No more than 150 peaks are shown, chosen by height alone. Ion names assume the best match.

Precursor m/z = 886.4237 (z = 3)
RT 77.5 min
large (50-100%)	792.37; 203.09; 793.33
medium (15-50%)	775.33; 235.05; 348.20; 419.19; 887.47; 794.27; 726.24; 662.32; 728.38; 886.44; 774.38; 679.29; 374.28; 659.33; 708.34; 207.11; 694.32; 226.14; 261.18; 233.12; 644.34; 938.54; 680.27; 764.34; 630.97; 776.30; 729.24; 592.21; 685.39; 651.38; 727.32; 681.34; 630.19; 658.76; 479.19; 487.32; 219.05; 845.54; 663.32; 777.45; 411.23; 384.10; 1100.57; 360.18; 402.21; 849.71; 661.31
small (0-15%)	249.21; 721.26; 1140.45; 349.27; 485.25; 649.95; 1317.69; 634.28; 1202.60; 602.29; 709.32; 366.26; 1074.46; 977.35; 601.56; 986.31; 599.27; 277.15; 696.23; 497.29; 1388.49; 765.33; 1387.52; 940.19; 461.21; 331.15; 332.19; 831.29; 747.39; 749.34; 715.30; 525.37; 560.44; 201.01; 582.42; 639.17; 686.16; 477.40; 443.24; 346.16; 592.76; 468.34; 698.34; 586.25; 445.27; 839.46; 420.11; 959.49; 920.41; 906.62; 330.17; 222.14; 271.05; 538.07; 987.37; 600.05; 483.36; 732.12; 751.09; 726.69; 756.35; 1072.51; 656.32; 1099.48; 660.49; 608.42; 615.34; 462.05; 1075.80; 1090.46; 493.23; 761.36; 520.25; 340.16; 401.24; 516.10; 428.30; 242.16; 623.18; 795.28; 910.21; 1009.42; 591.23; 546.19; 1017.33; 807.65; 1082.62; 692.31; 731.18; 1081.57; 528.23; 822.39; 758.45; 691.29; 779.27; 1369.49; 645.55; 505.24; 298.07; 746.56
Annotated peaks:
203.09	y2 +AL
366.26	y3 +Y
479.19	y4 +L
1140.45	y11
201.01	b2 +SL
419.19	b4 +M(+15.99)A
679.29	b6 +PY
792.37	b7 +L
1074.46	b10 +PQG
1202.60	b12 +GA
658.76	b14++ +GG
461.21	y4-H2O
330.17	b3-H2O
661.31	b6-H2O
774.38	b7-H2O
348.20	b3 or y3-H2O
775.33	y8-H2O or b7-NH3
420.11	b4 M+1
Proposed peptides:
  SLM(+15.99)APYLPQGGAGGGGSPYSEGGALYAL (90%)
PTMs: oxidation on M3
Chemical formula: C118H177N29O39S
Calculated monoisotopic mass: 2656.2479 Da
Share of listed intensity explained: 20%
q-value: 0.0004
Measured neutral mass: 2656.249 Da
Peptide ends: one end was not made by the enzyme
Stretches of unproven order: S1-L2, M3-A4, P5-Y6, P8-G10, G11-A12, G15-S17, P18-A24, A27-L28

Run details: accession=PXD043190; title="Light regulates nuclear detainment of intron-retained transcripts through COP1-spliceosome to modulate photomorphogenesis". Sample from Arabidopsis thaliana. Experimental condition: genotype: DCS6 overexpression (YFP tag); treatment: immunoprecipitation bait DCS6 (YFP tag). Enzyme used for proteolysis: trypsin. MS2 spectra: HCD, acquired on Orbitrap Fusion. Fragment masses are of low resolution, good to about 0.5 m/z.